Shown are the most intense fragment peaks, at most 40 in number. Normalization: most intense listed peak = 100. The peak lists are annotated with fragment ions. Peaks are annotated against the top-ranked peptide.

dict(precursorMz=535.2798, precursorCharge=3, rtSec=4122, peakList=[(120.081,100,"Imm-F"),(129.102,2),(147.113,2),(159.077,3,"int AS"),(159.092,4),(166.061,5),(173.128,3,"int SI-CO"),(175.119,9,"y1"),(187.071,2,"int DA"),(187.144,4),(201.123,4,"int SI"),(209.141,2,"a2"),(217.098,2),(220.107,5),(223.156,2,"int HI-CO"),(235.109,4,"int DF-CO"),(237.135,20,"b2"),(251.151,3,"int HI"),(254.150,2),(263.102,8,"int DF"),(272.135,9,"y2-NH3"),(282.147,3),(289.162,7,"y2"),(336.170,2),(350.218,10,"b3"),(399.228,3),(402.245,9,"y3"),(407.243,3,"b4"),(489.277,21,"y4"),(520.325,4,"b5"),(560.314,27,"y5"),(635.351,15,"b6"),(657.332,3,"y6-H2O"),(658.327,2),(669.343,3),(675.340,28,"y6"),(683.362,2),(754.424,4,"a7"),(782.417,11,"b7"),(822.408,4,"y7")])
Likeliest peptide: VHIGLDFFDASINR
Confidence: 99%
Next best: n/a
Modifications: none | Explained intensity: 88% | Bond coverage: 12 of 13 | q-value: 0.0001 | From protein: L-rhamnose isomerase (rhaA, P58506) | Location: 321-334 | Organism: Escherichia coli

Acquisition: Organism: Escherichia coli. Digestion protease: trypsin. Tandem mass spectra were obtained on Q Exactive by means of HCD fragmentation.